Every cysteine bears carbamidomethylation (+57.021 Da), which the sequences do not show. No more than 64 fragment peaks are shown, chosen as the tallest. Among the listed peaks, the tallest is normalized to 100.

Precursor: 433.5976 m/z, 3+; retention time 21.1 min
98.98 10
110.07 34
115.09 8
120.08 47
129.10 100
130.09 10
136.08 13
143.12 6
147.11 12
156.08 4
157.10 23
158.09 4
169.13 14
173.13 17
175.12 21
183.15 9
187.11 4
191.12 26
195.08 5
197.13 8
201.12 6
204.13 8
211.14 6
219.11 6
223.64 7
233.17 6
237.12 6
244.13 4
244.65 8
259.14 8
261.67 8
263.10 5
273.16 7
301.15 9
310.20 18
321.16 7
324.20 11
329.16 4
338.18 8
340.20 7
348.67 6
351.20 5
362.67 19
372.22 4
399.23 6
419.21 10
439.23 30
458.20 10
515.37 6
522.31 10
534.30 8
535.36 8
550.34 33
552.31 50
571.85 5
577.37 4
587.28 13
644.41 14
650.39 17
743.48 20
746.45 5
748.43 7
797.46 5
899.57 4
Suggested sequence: GVVGSGVVEVIRK (99%)
Mods: none
Molecular formula: C57H103N17O17
Matched intensity: 30%
Backbone bonds with an ion: 7 of 12
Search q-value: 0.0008
From protein: Homoserine dehydrogenase (Cthe_1376, A3DF79)
Measured neutral mass: 1297.771 Da
Order not shown by the fragments: G1-V2, G4-S5, G6-V7, V10-R12
Peaks accounted for:
a2: 129.10
y1-NH3: 130.09
y1: 147.11
b2: 157.10
internal VGS: 244.13
internal VGSG: 301.15
b6-H2O: 439.23
y4: 515.37
y10++: 522.31
y11++: 571.85
y5: 644.41
y6: 743.48
y8: 899.57

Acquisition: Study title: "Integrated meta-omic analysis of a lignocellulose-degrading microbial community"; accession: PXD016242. Experimental condition: organism: SEM1b microbial consortium (Ruminiclostridium thermocellum, Coprothermobacter proteolyticus, Methanothermobacter thermautotrophicus and others); material: cells from culture; medium: spruce cellulose medium; time: 38 h. Digestion enzyme: trypsin. The spectra come from Q Exactive, and fragmentation was by HCD.